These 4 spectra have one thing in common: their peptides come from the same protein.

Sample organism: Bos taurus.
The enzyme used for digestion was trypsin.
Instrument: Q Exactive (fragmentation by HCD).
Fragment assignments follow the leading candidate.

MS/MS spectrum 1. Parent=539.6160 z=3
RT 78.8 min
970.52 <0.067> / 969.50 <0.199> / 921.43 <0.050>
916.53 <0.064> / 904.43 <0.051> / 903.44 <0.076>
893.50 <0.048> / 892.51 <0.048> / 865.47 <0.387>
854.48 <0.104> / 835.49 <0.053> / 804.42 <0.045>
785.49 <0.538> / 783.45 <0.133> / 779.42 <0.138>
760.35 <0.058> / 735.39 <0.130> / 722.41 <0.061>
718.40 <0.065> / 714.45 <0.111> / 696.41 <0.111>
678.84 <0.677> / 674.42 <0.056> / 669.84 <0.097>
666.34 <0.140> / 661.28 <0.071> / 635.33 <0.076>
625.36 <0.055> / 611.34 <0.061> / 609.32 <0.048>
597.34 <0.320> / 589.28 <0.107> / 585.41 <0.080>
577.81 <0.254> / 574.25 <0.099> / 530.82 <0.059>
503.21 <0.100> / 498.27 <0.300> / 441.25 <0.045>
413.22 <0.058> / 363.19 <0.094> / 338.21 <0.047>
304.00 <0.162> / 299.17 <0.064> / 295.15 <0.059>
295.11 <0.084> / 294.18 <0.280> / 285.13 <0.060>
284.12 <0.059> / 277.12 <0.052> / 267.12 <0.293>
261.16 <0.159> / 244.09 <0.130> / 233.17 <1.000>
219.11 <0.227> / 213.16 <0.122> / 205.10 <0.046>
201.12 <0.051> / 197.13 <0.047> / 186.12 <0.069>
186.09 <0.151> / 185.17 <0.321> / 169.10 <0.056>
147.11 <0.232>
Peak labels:
* 147.11 = y1 +K
* 294.18 = y2 +F
* 441.25 = y3 +F
* 498.27 = y4 +G
* 597.34 = y5 +V
* 299.17 = y5²⁺
* 696.41 = y6 +V
* 783.45 = y7 +S
* 854.48 = y8 +A
* 969.50 = y9 +D
* 577.81 = y10²⁺ +K[Carbamidomethyl]
* 635.33 = y11²⁺ +D
* 678.84 = y12²⁺ +S
* 735.39 = y13²⁺ +I
* 261.16 = b2 +FI
* 921.43 = b8
* 669.84 = y12-H2O²⁺
* 233.17 = a2
* 201.12 = internal IS
* 205.10 = internal GF
* 295.15 = internal FF
* 503.21 = internal SDK[Carbamidomethyl]D
Candidate: FISDK[Carbamidomethyl]DASVVGFFK (good)

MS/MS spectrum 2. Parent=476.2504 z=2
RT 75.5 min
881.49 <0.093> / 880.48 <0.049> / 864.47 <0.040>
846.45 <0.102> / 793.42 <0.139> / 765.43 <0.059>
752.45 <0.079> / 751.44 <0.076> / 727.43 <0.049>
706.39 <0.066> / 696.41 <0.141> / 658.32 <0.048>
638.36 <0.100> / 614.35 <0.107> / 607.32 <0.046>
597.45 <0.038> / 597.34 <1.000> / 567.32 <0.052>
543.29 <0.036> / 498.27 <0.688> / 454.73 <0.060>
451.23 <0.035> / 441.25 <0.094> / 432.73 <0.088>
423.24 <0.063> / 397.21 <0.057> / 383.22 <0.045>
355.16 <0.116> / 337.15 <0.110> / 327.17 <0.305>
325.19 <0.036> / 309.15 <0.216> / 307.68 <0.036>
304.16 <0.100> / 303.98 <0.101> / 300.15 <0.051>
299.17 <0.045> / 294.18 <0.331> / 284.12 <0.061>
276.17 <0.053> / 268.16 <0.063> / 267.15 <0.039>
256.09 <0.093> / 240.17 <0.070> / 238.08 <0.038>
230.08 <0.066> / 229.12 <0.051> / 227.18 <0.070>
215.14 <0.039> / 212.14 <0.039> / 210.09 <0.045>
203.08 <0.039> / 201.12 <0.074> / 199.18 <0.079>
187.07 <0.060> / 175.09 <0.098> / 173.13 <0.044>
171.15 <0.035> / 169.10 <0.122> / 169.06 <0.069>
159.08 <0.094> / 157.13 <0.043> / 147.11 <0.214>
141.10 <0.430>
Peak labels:
* 147.11 = y1 +K
* 294.18 = y2 +F
* 441.25 = y3 +F
* 498.27 = y4 +G
* 597.34 = y5 +V
* 299.17 = y5²⁺
* 696.41 = y6 +V
* 765.43 = y7 +S[Dehydrated]
* 383.22 = y7²⁺
* 187.07 = b2 +DA
* 256.09 = b3 +S[Dehydrated]
* 355.16 = b4 +V
* 658.32 = b7 +VGF
* 276.17 = y2-H2O
* 423.24 = y3-H2O
* 169.06 = b2-H2O
* 238.08 = b3-H2O
* 337.15 = b4-H2O
* 159.08 = a2
* 327.17 = a4
* 141.10 = internal S[Dehydrated]V-CO
* 169.10 = internal S[Dehydrated]V
* 268.16 = internal S[Dehydrated]VV
* 304.16 = internal VGF
* 325.19 = internal S[Dehydrated]VVG
* 451.23 = internal VGFF
Candidate: DAS[Dehydrated]VVGFFK (good); or D[Dehydrated]ASVVGFFK (speculative)

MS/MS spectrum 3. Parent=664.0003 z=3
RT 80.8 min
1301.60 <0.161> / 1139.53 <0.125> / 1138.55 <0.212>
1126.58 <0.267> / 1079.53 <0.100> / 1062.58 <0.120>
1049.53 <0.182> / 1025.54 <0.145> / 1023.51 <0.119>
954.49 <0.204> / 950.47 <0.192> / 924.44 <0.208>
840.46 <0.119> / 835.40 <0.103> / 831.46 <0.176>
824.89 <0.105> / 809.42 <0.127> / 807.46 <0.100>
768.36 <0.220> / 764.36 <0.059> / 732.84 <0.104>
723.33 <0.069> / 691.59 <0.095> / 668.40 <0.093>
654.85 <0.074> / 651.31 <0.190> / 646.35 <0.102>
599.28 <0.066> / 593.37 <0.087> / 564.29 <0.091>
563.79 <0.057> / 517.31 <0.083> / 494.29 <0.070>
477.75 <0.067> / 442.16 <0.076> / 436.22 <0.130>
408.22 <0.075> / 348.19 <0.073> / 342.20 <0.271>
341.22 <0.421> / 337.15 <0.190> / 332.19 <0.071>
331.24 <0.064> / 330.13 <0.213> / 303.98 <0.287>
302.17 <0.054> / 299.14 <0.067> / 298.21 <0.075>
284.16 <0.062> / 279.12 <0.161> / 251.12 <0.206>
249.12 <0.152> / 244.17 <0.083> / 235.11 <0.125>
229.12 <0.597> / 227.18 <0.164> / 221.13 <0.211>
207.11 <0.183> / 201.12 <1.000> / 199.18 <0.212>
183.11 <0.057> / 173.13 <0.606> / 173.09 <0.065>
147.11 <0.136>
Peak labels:
* 147.11 = y1 +K
* 332.19 = y3 +NA
* 517.31 = y4 +K[Carbamidomethyl]
* 646.35 = y5 +E
* 809.42 = y6 +Y
* 924.44 = y7 +D
* 1023.51 = y8 +V
* 1138.55 = y9 +D
* 1301.60 = y10 +Y
* 651.31 = y10²⁺
* 732.84 = y11²⁺ +Y
* 768.36 = y12²⁺ +A
* 824.89 = y13²⁺ +I
* 229.12 = b2 +DL
* 342.20 = b3 +L
* 201.12 = a2
* 298.21 = internal LIA
* 348.19 = internal IAY
* 442.16 = internal YYD
Candidate: DLLIAYYDVDYEK[Carbamidomethyl]NAK (good)

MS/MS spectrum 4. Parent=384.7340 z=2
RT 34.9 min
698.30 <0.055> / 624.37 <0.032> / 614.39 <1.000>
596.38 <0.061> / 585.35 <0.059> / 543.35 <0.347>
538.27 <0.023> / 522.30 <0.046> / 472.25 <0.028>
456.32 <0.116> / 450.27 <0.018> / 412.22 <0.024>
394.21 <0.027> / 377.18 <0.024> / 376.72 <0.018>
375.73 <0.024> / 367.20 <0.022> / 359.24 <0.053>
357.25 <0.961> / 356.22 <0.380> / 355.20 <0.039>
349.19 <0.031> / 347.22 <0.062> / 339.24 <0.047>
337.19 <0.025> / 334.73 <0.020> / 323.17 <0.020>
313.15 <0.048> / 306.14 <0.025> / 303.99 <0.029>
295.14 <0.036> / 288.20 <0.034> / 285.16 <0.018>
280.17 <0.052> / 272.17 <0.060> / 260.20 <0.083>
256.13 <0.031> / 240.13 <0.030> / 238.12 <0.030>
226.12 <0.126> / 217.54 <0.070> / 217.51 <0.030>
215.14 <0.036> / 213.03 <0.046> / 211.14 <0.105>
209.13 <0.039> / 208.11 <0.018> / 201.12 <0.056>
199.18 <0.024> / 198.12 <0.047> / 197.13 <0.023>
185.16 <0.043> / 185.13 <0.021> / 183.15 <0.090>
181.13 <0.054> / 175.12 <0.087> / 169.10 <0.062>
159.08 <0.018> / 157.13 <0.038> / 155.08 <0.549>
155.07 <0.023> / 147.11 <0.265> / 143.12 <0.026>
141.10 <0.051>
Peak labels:
* 147.11 = y1 +K
* 260.20 = y2 +L
* 357.25 = y3 +P
* 456.32 = y4 +V
* 543.35 = y5 +S
* 614.39 = y6 +A
* 356.22 = y7²⁺ +P
* 155.08 = b2 +GP
* 226.12 = b3 +A
* 313.15 = b4 +S
* 412.22 = b5 +V
* 339.24 = y3-H2O
* 596.38 = y6-H2O
* 347.22 = y7-H2O²⁺
* 208.11 = b3-H2O
* 295.14 = b4-H2O
* 394.21 = b5-H2O
* 198.12 = a3
* 285.16 = a4
* 375.73 = precursor-H2O²⁺
* 141.10 = internal PA-CO
* 159.08 = internal AS
* 169.10 = internal PA
* 183.15 = internal PL-CO
* 197.13 = internal VP
* 211.14 = internal PL
* 238.12 = internal PAS-H2O
* 256.13 = internal PAS
* 355.20 = internal PASV
Candidate: GPASVPLK (firm)

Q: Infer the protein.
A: Protein disulfide-isomerase A3 (PDIA3, P38657).

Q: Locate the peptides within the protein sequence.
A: GPASVPLK (133-140), FISDKDASVVGFFK (148-161), DASVVGFFK (153-161), DLLIAYYDVDYEKNAK (259-274).

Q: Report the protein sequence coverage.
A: Residues covered: 38; residues in the protein: 505; coverage: 8%.